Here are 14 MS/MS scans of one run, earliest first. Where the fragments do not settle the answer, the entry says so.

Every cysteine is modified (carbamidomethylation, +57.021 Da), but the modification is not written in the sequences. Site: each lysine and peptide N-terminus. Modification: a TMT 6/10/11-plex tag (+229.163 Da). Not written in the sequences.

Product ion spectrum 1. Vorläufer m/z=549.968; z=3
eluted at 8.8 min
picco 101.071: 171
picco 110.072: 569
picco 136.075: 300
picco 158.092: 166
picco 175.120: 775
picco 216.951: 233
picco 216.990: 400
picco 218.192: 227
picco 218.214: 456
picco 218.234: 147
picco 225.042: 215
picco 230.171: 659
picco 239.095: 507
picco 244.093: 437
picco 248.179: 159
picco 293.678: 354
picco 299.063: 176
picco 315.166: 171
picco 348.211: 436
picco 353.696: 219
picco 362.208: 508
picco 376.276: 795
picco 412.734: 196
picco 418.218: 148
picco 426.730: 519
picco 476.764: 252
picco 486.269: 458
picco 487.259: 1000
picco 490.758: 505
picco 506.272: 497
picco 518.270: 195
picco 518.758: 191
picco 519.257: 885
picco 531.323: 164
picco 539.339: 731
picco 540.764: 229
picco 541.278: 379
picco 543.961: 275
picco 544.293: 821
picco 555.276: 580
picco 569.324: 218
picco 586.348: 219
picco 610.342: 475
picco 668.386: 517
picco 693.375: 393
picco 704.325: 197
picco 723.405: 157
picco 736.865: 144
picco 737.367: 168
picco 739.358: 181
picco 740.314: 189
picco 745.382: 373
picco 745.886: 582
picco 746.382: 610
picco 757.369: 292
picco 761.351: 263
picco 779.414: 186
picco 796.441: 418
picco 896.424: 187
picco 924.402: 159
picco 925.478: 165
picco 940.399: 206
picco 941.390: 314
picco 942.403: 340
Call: RAEHEQEYK
Confidence in the match: 99%
Modifications: only the fixed ones
Formula: C66[13C]8H116N18[15N]2O22
Theoretical neutral mass: 1646.8782 Da
Backbone bonds with an ion: 6 of 8
Observed mass: 1646.882 Da
Annotated peaks: y1+ = 376.276, y2+ = 539.339, y3+ = 668.386, y4+ = 796.441, y5+ = 925.478, b3+ = 586.348, b3++ = 293.678, b4+ = 723.405, b4++ = 362.208, b5++ = 426.730, b6++ = 490.758, b7++ = 555.276, y4-NH3+ = 779.414, b3-NH3+ = 569.324, b4-NH3++ = 353.696, b5-NH3++ = 418.218, precursor-H2O+++ = 543.961, precursor-NH3+++ = 544.293, imm(Q) = 101.071, imm(H) = 110.072, imm(Y) = 136.075, cleaved tag = 230.171

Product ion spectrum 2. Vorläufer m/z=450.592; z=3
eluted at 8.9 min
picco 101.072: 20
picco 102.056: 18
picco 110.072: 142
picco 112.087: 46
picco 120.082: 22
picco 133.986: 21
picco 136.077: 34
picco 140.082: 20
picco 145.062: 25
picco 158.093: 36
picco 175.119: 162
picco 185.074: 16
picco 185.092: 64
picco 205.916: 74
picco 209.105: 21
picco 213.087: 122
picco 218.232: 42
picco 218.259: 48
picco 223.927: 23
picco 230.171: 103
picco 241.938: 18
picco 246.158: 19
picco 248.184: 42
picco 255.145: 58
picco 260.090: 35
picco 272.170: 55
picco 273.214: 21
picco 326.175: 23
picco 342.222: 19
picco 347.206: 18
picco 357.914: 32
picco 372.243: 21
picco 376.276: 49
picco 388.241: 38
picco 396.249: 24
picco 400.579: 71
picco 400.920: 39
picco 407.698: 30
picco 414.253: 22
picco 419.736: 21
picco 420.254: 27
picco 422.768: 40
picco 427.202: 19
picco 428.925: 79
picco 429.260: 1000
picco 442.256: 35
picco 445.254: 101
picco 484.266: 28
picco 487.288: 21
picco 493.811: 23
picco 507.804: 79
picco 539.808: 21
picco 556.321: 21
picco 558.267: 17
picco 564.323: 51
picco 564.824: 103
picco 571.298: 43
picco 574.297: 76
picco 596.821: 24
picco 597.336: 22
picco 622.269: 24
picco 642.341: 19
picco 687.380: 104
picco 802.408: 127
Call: M[Oxidation]ETNKPR
Confidence in the match: 90%
Modifications: oxidation on M1
Formula: C51[13C]8H102N14[15N]2O17S
Theoretical neutral mass: 1348.7539 Da
Backbone bonds with an ion: 5 of 6
Observed mass: 1348.754 Da
Annotated peaks: y1+ = 175.119, y2+ = 272.170, y4++ = 372.243, y5++ = 422.768, y6++ = 487.288, b5++ = 539.808, y1-NH3+ = 158.093, y2-NH3+ = 255.145, y5-NH3++ = 414.253, b2-CH4SO+ = 442.256, precursor-CH4SO+++ = 429.260, imm(E) = 102.056, imm(R-NH3) = 112.087, cleaved tag = 230.171

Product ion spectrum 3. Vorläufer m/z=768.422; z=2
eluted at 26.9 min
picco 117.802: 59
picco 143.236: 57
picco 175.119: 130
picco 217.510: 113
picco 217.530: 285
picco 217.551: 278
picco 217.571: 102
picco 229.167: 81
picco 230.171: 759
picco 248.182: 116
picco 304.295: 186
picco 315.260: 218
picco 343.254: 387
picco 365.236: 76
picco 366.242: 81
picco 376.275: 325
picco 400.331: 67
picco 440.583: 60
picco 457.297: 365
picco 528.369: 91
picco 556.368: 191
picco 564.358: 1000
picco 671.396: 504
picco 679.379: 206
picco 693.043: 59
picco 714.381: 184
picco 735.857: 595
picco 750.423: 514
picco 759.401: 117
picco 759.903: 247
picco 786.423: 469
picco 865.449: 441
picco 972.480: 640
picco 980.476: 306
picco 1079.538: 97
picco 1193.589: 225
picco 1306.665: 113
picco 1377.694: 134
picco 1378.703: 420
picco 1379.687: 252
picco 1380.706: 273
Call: LNVDDADSTK
Confidence in the match: 99%
Modifications: only the fixed ones
Formula: C59[13C]8H112N14[15N]2O24
Theoretical neutral mass: 1534.8244 Da
Backbone bonds with an ion: 8 of 9
Observed mass: 1534.829 Da
Annotated peaks: y1+ = 376.275, y3+ = 564.358, y4+ = 679.379, y5+ = 750.423, y6+ = 865.449, y7+ = 980.476, y8+ = 1079.538, y9+ = 1193.589, b1+ = 343.254, b2+ = 457.297, b3+ = 556.368, b4+ = 671.396, b5+ = 786.423, b7+ = 972.480, a1+ = 315.260, a3+ = 528.369, precursor-NH3++ = 759.903, cleaved tag = 230.171

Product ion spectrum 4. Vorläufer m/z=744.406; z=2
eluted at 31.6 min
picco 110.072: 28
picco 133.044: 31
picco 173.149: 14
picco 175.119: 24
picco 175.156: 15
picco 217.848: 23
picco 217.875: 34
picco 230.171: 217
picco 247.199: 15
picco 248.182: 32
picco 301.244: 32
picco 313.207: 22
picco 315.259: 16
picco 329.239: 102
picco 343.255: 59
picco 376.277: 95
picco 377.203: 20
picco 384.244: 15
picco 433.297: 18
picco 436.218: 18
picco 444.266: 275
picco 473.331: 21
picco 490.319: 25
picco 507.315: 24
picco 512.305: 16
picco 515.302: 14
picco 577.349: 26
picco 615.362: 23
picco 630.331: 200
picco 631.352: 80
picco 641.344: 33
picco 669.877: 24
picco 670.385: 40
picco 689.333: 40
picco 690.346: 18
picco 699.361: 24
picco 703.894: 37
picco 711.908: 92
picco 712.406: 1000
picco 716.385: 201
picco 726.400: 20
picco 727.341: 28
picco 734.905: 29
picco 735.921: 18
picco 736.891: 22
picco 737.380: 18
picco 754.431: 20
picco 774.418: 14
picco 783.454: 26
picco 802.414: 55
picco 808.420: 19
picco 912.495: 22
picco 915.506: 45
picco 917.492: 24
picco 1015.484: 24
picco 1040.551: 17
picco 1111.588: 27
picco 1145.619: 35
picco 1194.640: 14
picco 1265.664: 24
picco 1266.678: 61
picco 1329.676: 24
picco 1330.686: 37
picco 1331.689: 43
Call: M[Oxidation]AQELYMK
Confidence in the match: 90%
Modifications: oxidation on M1
Formula: C60[13C]8H112N12[15N]2O18S2
Theoretical neutral mass: 1486.7930 Da
Backbone bonds with an ion: 7 of 7
Observed mass: 1486.797 Da
Annotated peaks: y1+ = 376.277, y2+ = 507.315, y3+ = 670.385, y4+ = 783.454, y5+ = 912.495, y6+ = 1040.551, y7+ = 1111.588, b1+ = 377.203, b4-CH4SO+ = 641.344

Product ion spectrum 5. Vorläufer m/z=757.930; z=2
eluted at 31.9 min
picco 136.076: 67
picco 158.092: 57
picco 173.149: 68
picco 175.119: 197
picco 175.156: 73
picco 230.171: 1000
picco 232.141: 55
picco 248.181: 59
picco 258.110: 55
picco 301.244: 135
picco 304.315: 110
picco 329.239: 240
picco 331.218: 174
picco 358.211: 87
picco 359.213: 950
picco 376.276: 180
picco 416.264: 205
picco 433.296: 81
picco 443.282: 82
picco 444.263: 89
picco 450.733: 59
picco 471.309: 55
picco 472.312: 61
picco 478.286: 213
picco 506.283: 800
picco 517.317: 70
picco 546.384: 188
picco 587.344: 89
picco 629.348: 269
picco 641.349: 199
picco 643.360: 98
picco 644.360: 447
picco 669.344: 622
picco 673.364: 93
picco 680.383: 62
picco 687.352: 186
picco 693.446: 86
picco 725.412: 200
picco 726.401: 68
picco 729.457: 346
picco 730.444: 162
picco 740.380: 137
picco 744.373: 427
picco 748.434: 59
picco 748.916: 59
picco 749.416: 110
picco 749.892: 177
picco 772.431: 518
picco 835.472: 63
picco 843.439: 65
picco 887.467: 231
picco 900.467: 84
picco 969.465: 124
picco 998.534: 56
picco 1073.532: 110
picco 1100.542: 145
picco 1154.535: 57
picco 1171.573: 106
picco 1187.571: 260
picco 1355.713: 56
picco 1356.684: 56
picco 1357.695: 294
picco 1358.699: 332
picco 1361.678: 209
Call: SSLYSSDIGK
Confidence in the match: 90%
Modifications: only the fixed ones
Formula: C61[13C]8H113N13[15N]2O22
Theoretical neutral mass: 1513.8394 Da
Backbone bonds with an ion: 6 of 9
Observed mass: 1513.845 Da
Annotated peaks: y1+ = 376.276, y2+ = 433.296, y3+ = 546.384, y5+ = 748.434, y6+ = 835.472, y7+ = 998.534, b3+ = 517.317, b4+ = 680.383, b7+ = 969.465, precursor-H2O++ = 748.916, precursor-NH3++ = 749.416, imm(Y) = 136.076, cleaved tag = 230.171

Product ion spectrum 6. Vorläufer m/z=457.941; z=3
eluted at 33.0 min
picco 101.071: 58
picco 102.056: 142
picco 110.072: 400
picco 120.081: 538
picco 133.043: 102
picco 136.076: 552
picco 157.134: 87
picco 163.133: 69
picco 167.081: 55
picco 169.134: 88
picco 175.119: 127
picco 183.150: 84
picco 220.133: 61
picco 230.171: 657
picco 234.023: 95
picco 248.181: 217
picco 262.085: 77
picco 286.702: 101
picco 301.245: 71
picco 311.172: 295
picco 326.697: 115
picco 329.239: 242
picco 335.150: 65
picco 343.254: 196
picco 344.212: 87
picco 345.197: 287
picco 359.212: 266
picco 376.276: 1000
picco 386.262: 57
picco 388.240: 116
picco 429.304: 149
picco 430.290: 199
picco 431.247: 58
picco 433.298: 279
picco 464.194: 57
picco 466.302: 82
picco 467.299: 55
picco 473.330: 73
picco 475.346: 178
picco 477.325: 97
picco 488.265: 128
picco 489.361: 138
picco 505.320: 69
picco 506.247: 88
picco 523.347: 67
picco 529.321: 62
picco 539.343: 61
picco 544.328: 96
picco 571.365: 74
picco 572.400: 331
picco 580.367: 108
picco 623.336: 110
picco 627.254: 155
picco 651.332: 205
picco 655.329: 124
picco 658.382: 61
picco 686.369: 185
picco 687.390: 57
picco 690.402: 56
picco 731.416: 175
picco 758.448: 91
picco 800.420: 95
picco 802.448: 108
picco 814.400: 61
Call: EVPMNPVK
Confidence in the match: 95%
Modifications: only the fixed ones
Formula: C56[13C]8H108N12[15N]2O16S
Theoretical neutral mass: 1370.7998 Da
Backbone bonds with an ion: 5 of 7
Observed mass: 1370.801 Da
Annotated peaks: y1+ = 376.276, y2+ = 475.346, y3+ = 572.400, y3++ = 286.702, b1+ = 359.212, b4+ = 686.369, b5+ = 800.420, a2+ = 430.290, a4+ = 658.382, int NPV = 311.172, imm(E) = 102.056, cleaved tag = 230.171

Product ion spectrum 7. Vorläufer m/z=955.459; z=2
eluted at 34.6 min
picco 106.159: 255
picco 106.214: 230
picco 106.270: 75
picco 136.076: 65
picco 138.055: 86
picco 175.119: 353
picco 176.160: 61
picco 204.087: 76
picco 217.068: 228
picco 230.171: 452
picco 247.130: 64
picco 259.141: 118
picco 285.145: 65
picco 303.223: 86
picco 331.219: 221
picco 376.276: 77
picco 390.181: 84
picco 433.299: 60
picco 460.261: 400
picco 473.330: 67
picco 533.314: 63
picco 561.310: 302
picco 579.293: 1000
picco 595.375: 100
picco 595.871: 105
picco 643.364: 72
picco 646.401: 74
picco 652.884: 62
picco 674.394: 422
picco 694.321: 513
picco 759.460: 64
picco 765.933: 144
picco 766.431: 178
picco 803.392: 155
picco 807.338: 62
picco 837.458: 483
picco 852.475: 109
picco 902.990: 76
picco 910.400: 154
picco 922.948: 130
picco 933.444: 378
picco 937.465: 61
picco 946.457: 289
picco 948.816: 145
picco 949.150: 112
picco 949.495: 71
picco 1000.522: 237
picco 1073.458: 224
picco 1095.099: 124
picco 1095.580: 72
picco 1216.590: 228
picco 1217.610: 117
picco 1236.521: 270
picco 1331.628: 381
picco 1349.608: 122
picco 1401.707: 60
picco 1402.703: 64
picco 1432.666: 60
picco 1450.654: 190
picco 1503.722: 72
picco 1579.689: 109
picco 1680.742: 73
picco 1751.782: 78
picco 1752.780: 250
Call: TETLYYTDDTAMTR
Confidence in the match: 99%
Modifications: only the fixed ones
Formula: C79[13C]4H129N18[15N]O30S
Theoretical neutral mass: 1908.8978 Da
Backbone bonds with an ion: 11 of 13
Observed mass: 1908.903 Da
Annotated peaks: y1+ = 175.119, y5+ = 579.293, y6+ = 694.321, y8+ = 910.400, y9+ = 1073.458, y10+ = 1236.521, y11+ = 1349.608, y12+ = 1450.654, y13+ = 1579.689, b1+ = 331.219, b2+ = 460.261, b3+ = 561.310, b4+ = 674.394, b5+ = 837.458, b6+ = 1000.522, b8+ = 1216.590, b9+ = 1331.628, b10+ = 1432.666, b11+ = 1503.722, y2-NH3+ = 259.141, y3-NH3+ = 390.181, a1+ = 303.223, a3+ = 533.314, a4+ = 646.401, precursor-H2O++ = 946.457, imm(Y) = 136.076, cleaved tag = 230.171

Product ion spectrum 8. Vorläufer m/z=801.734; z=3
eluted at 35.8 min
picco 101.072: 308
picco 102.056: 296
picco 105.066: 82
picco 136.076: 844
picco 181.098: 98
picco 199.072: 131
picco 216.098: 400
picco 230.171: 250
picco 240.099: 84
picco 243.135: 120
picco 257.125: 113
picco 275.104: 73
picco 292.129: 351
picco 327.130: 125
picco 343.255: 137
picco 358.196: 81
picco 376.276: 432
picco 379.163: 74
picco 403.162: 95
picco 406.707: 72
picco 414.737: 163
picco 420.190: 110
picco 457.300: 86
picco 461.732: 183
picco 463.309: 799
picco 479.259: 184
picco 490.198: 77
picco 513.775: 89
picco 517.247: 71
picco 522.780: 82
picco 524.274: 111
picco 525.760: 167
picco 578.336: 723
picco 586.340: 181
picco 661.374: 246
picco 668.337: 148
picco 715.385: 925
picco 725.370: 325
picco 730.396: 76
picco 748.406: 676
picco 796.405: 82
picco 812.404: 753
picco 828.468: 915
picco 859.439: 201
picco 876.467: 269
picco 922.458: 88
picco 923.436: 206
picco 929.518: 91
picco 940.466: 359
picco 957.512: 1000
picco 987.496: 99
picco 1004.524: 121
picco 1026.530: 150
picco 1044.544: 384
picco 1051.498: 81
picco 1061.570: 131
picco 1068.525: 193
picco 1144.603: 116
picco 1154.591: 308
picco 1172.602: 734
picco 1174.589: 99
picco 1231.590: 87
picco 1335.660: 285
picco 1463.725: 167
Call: INEELESQYQQSM[Oxidation]DSK
Confidence in the match: 99%
Modifications: oxidation on M13
Formula: C95[13C]8H165N23[15N]2O38S
Theoretical neutral mass: 2402.1677 Da
Backbone bonds with an ion: 15 of 15
Observed mass: 2402.180 Da
Annotated peaks: y1+ = 376.276, y2+ = 463.309, y3+ = 578.336, y4+ = 725.370, y5+ = 812.404, y5++ = 406.707, y6+ = 940.466, y7+ = 1068.525, y8+ = 1231.590, b1+ = 343.255, b2+ = 457.300, b3+ = 586.340, b4+ = 715.385, b5+ = 828.468, b6+ = 957.512, b7+ = 1044.544, b8+ = 1172.602, b9+ = 1335.660, b10+ = 1463.725, y4-CH4SO+ = 661.374, y5-CH4SO+ = 748.406, y6-CH4SO+ = 876.467, y6-H2O+ = 922.458, y6-NH3+ = 923.436, y6-H2O++ = 461.732, y7-CH4SO+ = 1004.524, y7-NH3+ = 1051.498, y7-H2O++ = 525.760, b7-H2O+ = 1026.530, b8-H2O+ = 1154.591, a6+ = 929.518, a8+ = 1144.603, int SQ = 216.098, int EL = 243.135, int QQ = 257.125, int QY = 292.129, int SQY = 379.163, int QYQ = 420.190, imm(Q) = 101.072, imm(E) = 102.056, imm(Y) = 136.076, cleaved tag = 230.171

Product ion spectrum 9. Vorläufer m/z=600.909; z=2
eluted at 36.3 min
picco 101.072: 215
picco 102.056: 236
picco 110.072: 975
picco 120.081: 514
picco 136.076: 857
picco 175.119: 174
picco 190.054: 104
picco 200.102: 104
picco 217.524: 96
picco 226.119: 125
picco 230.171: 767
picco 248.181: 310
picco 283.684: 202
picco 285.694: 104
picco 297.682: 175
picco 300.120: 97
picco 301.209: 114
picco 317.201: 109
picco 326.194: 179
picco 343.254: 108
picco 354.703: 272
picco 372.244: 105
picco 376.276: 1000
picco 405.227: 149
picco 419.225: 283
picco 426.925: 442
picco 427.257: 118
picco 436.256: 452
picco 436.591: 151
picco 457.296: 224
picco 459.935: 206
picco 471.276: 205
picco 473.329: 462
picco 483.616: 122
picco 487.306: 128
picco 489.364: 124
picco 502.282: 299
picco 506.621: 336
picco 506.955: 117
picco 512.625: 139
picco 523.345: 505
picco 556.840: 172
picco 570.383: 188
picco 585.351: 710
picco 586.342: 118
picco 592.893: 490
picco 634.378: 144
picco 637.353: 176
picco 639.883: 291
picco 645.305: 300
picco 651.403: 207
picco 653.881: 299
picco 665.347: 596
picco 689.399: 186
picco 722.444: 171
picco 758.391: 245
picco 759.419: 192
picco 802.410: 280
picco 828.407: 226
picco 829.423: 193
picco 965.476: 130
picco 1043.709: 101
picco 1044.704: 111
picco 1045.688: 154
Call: AALNLLK
Confidence in the match: 45%
Competing matches: AAIQVIK (15%); something else (40%)
Another sequence also explains some of the peaks.
Observed mass: 1199.803 Da
Annotated peaks for the first candidate: y1+ = 376.276, y2+ = 489.364, b1+ = 301.209, b2+ = 372.244, cleaved tag = 230.171

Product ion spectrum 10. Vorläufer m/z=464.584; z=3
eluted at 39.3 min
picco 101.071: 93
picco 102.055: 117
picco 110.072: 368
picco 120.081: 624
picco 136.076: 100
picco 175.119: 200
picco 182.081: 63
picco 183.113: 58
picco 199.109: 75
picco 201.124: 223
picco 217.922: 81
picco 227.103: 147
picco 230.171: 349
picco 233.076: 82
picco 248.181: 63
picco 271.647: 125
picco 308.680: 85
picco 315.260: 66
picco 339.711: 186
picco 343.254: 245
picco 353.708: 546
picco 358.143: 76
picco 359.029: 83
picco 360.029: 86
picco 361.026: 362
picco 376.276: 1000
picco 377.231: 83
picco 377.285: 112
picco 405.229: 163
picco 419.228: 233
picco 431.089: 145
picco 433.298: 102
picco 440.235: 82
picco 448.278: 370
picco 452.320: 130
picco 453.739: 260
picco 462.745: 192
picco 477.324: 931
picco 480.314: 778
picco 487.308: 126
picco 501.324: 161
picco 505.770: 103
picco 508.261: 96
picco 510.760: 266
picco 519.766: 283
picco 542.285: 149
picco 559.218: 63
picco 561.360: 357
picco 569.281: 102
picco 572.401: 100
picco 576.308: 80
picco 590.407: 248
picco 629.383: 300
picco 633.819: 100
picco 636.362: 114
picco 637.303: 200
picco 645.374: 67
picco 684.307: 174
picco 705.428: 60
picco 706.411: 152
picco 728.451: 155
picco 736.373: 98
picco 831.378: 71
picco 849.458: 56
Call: FALFDEQHR
Confidence in the match: 90%
Modifications: only the fixed ones
Formula: C61[13C]4H95N16[15N]O17
Theoretical neutral mass: 1390.7196 Da
Backbone bonds with an ion: 6 of 8
Observed mass: 1390.730 Da
Annotated peaks: y1+ = 175.119, y3+ = 440.235, y4+ = 569.281, y5+ = 684.307, y6+ = 831.378, b2+ = 448.278, b3+ = 561.360, imm(Q) = 101.071, imm(E) = 102.055, imm(H) = 110.072, imm(F) = 120.081, cleaved tag = 230.171

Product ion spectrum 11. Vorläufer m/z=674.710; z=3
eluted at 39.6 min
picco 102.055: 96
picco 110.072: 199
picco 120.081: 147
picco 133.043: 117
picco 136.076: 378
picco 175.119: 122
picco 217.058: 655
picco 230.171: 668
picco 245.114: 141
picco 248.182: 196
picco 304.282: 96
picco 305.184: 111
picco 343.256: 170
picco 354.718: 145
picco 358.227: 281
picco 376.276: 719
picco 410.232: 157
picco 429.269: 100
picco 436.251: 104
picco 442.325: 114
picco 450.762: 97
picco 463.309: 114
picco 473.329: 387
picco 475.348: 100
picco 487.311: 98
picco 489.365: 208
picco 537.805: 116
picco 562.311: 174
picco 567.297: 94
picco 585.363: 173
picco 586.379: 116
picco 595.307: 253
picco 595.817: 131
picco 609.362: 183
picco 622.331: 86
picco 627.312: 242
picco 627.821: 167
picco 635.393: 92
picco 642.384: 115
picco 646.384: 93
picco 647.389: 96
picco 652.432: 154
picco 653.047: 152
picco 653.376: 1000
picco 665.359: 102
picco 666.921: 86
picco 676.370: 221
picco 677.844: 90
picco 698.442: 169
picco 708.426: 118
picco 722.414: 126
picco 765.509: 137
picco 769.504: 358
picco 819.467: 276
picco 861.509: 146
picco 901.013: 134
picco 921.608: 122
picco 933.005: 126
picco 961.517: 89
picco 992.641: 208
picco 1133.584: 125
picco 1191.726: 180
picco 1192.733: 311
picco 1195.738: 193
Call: IVLVDDRECLM[Oxidation]GK
Confidence in the match: 90%
Modifications: oxidation on M11
Formula: C81[13C]8H154N20[15N]2O26S2
Theoretical neutral mass: 2021.1055 Da
Backbone bonds with an ion: 5 of 12
Observed mass: 2021.108 Da
Annotated peaks: y1+ = 376.276, y8++ = 627.312, b1+ = 343.256, b2+ = 442.325, b5+ = 769.504, b9++ = 665.359, precursor-CH4SO+++ = 653.376, imm(E) = 102.055, imm(C(cam)) = 133.043, cleaved tag = 230.171
Probable second peptide in the scan: QAGVIYLK (2+), giving b2+ = 429.269, y2+ = 489.365, b4+ = 585.363, b5+ = 698.442, y4+ = 765.509, b6+ = 861.509, y7+ = 992.641

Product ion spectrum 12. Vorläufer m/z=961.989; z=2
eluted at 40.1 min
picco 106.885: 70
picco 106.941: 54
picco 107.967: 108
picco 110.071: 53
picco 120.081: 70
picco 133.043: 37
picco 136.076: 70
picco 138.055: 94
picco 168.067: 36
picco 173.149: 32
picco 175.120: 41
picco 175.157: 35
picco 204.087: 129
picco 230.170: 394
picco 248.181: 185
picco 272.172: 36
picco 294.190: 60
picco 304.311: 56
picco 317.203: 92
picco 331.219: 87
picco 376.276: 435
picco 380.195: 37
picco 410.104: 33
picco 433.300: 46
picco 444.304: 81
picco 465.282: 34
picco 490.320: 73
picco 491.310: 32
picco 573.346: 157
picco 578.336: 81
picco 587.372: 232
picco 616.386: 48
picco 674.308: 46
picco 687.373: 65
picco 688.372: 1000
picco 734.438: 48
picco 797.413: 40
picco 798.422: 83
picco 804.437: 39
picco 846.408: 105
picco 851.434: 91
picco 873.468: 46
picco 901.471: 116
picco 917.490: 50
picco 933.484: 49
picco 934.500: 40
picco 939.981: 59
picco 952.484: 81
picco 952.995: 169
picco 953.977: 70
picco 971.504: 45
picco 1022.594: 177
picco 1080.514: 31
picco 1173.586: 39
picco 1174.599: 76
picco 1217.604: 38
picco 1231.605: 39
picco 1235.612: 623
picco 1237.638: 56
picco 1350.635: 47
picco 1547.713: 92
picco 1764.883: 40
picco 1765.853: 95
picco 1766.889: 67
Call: TLEDPWTGSESDK
Confidence in the match: 99%
Modifications: only the fixed ones
Formula: C78[13C]8H133N17[15N]2O30
Theoretical neutral mass: 1921.9675 Da
Backbone bonds with an ion: 9 of 12
Observed mass: 1921.963 Da
Annotated peaks: y1+ = 376.276, y2+ = 491.310, y3+ = 578.336, y6+ = 851.434, y7+ = 952.484, y9+ = 1235.612, y10+ = 1350.635, b1+ = 331.219, b2+ = 444.304, b3+ = 573.346, b4+ = 688.372, b6+ = 971.504, b12+ = 1547.713, y9-H2O+ = 1217.604, precursor-H2O++ = 952.995, cleaved tag = 230.170

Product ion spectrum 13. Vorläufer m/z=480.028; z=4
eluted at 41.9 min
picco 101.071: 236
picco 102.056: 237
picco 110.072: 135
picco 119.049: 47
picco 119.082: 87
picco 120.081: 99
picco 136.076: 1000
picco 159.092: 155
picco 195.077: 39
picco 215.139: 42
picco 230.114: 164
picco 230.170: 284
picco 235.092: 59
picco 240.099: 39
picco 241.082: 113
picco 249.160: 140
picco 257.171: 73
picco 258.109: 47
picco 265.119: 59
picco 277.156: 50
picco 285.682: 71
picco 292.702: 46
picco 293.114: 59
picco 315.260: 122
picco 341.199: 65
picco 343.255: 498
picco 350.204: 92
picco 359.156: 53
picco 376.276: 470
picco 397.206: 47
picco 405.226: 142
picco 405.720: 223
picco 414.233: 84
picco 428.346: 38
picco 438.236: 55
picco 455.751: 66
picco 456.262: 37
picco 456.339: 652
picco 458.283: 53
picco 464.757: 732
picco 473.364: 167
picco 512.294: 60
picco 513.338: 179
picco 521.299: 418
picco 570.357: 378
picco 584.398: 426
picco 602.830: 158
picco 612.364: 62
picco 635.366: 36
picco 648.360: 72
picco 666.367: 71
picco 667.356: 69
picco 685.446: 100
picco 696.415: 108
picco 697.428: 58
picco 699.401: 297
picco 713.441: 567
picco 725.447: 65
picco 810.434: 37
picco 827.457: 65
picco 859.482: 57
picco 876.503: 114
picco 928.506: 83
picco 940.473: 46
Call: ILQEYITQEGHK
Confidence in the match: 99%
Modifications: only the fixed ones
Formula: C81[13C]8H143N19[15N]2O25
Theoretical neutral mass: 1916.0773 Da
Backbone bonds with an ion: 11 of 11
Observed mass: 1916.083 Da
Annotated peaks: y1+ = 376.276, y2+ = 513.338, y2++ = 257.171, y3+ = 570.357, y3++ = 285.682, y4+ = 699.401, y4++ = 350.204, y5+ = 827.457, y5++ = 414.233, y6+ = 928.506, y6++ = 464.757, y7++ = 521.299, y8++ = 602.830, y9++ = 667.356, b1+ = 343.255, b2+ = 456.339, b3+ = 584.398, b4+ = 713.441, b5+ = 876.503, y4-H2O++ = 341.199, y5-NH3+ = 810.434, y5-H2O++ = 405.226, y5-NH3++ = 405.720, y6-H2O++ = 455.751, y7-H2O++ = 512.294, b4-NH3+ = 696.415, b5-NH3+ = 859.482, a1+ = 315.260, a2+ = 428.346, a4+ = 685.446, int IT = 215.139, int TQ = 230.114, int QE-H2O = 240.099, int YI-CO = 249.160, int QE = 258.109, int EY-CO = 265.119, int YI = 277.156, int EY = 293.114, int TQE = 359.156, imm(Q) = 101.071, imm(E) = 102.056, imm(H) = 110.072, imm(Y) = 136.076, cleaved tag = 230.170

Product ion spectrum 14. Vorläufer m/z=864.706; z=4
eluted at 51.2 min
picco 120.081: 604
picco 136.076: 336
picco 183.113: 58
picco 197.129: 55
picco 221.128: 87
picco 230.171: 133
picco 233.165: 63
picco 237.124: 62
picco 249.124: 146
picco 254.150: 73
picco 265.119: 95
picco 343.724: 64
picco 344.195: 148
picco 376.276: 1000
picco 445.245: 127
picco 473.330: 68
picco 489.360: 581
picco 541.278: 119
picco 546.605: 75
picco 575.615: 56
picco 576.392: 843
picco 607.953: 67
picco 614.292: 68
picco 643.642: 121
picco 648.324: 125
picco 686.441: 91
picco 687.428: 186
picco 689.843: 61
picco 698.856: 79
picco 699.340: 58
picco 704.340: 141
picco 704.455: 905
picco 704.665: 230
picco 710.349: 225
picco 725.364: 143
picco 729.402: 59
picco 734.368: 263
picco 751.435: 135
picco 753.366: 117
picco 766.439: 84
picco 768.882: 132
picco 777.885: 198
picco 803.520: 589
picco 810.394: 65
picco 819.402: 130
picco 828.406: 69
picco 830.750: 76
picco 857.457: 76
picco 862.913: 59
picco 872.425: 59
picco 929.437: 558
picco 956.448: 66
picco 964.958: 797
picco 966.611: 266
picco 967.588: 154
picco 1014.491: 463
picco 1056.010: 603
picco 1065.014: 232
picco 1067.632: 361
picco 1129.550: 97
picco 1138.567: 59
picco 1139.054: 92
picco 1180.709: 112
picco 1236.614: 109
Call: QELEQHSVDTASTSDAVTFITYVQSLK
Confidence in the match: 99%
Modifications: only the fixed ones
Formula: C146[13C]8H245N35[15N]2O52
Theoretical neutral mass: 3454.7873 Da
Backbone bonds with an ion: 19 of 26
Observed mass: 3454.795 Da
Annotated peaks: y1+ = 376.276, y2+ = 489.360, y3+ = 576.392, y4+ = 704.455, y5+ = 803.520, y7+ = 1067.632, y8+ = 1180.709, b4+ = 729.402, b5+ = 857.457, b7++ = 541.278, b9++ = 648.324, b10++ = 698.856, b11++ = 734.368, b12++ = 777.885, b13++ = 828.406, b15++ = 929.437, b16++ = 964.958, b17++ = 1014.491, b18++ = 1065.014, y4-H2O+ = 686.441, y4-NH3+ = 687.428, y4-H2O++ = 343.724, b10-H2O++ = 689.843, b11-H2O++ = 725.364, b12-H2O++ = 768.882, b13-H2O++ = 819.402, b14-H2O++ = 862.913, b16-NH3++ = 956.448, b18-H2O++ = 1056.010, b19-H2O++ = 1129.550, b21-H2O++ = 1236.614, int TF-CO = 221.128, int TY-CO = 237.124, int TF = 249.124, int TY = 265.119, imm(F) = 120.081, imm(Y) = 136.076, cleaved tag = 230.171

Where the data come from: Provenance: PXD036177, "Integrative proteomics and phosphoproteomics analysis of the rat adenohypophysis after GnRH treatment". The sample material stems from Rattus norvegicus. The sample: material: adenohypophysis; multiplexed conditions: negative control and GnRH (gonadorelin) treated. Proteins were subjected to digestion with trypsin. Which instrument and fragmentation? Q Exactive HF and HCD.